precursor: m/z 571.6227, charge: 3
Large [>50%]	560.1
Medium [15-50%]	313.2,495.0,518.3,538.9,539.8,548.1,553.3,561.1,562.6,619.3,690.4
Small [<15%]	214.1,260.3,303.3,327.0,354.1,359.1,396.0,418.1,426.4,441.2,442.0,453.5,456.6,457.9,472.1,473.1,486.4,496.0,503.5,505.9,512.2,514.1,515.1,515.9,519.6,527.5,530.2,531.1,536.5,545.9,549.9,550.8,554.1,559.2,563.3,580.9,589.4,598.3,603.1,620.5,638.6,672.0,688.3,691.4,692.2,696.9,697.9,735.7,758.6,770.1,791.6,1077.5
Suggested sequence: QDKHLADNTATSQGAR - 99%
Modifications: none
Measured neutral mass: 1711.846 Da
Stretches of unproven order: Q1-H4, L5-T9, S12-Q13, G14-A15
Marked peaks: 619.3 y6 | 538.9 b10-H2O^2+ | 690.4 y7 | 518.3 y5 | 548.1 b10^2+ | 620.5 y6 isotope | 503.5 b9-H2O^2+ | 303.3 y3 | 589.4 b11-H2O^2+ | 512.2 b9^2+ | 691.4 y7 isotope | 354.1 b3-H2O | 598.3 b11^2+ | 770.1 b15^2+ | 603.1 y12^2+

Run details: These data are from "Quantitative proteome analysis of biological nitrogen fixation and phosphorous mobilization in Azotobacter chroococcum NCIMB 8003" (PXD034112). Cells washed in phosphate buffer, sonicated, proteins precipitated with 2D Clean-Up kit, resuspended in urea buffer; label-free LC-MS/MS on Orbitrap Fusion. Sample details: organism: Azotobacter chroococcum; strain: NCIMB 8003; material: cells. Peptides were produced with trypsin as the protease. How were the spectra acquired? On Orbitrap Fusion, using CID. Fragments were measured at unit resolution, so match them within 0.5 m/z.